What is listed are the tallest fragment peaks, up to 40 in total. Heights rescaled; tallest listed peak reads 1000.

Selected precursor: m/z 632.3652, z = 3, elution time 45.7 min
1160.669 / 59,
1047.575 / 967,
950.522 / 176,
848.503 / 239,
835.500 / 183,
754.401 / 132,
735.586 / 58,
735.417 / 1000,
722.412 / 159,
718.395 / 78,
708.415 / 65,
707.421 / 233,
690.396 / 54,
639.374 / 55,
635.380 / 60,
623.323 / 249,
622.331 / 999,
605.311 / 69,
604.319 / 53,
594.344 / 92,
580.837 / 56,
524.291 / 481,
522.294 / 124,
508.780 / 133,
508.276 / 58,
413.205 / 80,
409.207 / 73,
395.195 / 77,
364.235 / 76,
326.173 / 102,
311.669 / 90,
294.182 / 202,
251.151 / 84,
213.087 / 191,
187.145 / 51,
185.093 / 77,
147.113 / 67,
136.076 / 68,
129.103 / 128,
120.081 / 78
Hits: {"HLLSNGIIPDLSILDFK": "high, 99%"}
Chemical formula: C88H143N21O25
Calculated monoisotopic mass: 1894.0564 Da
Precursor error: +9.2 ppm
Share of listed intensity explained: 86%
Bond coverage: 13 of 16
Taxon: Methanococcus maripaludis
Measured neutral mass: 1894.074 Da
Peak labels: 147.113 y1; 294.182 y2; 409.207 y3; 522.294 y4; 635.380 y5; 722.412 y6; 835.500 y7; 950.522 y8; 1047.575 y9; 524.291 y9^2; 1160.669 y10; 580.837 y10^2; 251.151 b2; 364.235 b3; 622.331 b6; 311.669 b6^2; 735.417 b7; 848.503 b8; 129.103 y1-H2O; 604.319 b6-H2O; 605.311 b6-NH3; 718.395 b7-NH3; 707.421 a7; 185.093 int(PD-CO); 213.087 int(PD); 326.173 int(IPD); 413.205 int(PDLS); 639.374 int(PDLSIL); 120.081 imm F

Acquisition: Organisms in this study: Nitratidesulfovibrio vulgaris str. Hildenborough and Methanococcus maripaludis S2. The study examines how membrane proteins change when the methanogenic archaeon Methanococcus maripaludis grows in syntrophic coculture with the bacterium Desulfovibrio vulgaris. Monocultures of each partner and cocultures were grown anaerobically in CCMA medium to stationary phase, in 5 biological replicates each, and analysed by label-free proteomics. Experimental condition: treatment: monoculture; material: whole cells; medium: CCMA medium, anaerobic, 37 °C; time: stationary phase. Proteins were subjected to digestion with trypsin. Instrument = Orbitrap Exploris 480; fragmentation = HCD.